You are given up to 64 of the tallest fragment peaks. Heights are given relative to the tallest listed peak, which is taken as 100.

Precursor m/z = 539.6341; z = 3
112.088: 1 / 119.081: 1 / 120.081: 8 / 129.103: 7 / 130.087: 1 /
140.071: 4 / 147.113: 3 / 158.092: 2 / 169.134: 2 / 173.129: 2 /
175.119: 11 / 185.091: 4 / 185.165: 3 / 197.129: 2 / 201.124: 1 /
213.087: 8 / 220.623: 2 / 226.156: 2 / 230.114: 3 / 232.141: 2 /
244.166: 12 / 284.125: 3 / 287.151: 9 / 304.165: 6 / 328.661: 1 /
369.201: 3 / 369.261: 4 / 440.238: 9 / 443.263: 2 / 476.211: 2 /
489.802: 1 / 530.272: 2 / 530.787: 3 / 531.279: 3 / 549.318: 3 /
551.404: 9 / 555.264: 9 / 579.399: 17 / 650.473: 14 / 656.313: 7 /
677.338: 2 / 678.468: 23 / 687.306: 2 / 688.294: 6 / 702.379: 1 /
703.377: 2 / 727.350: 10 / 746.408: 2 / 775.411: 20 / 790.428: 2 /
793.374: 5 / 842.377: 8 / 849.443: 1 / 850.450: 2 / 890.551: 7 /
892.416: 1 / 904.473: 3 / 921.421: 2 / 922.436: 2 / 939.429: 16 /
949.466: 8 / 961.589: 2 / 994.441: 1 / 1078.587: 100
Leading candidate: VLRPLVPDATDAHGR
Confidence: confident
PTMs: none
Calculated mass: 1615.8794 Da
Cleavages seen: 11 of 14
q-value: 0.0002
Neutral mass: 1615.880 Da
Order not shown by the fragments: V1-R3, P4-L5
Assigned peaks: 112.09 (immonium R-NH3), 158.09 (y1-NH3), 175.12 (y1), 185.17 (a2), 220.62 (y4^2), 232.14 (y2), 284.13 (int. PDA), 328.66 (y6^2), 369.20 (y3), 369.26 (b3), 440.24 (y4), 551.40 (a5), 555.26 (y5), 579.40 (b5), 650.47 (a6), 656.31 (y6), 678.47 (b6), 727.35 (y7), 842.38 (y8), 890.55 (b8), 921.42 (y9-H2O), 939.43 (y9), 961.59 (b9)

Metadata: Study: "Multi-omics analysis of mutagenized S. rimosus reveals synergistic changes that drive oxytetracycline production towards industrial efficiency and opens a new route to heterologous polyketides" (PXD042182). The sample is from Streptomyces rimosus subsp. rimosus. Glass-bead lysis in ammonium bicarbonate, trifluoroethanol, DTT/iodoacetamide, trypsin digestion, SepPak cleanup; nanoLC C18 67 min gradient on Q Exactive Plus, data-dependent top 10 HCD; MaxQuant label-free quantification. Recorded for this sample: material: cells. Proteins were subjected to digestion with trypsin. Peaks come from MaxQuant's processed lists, in which most multiply charged fragments are given as 1+.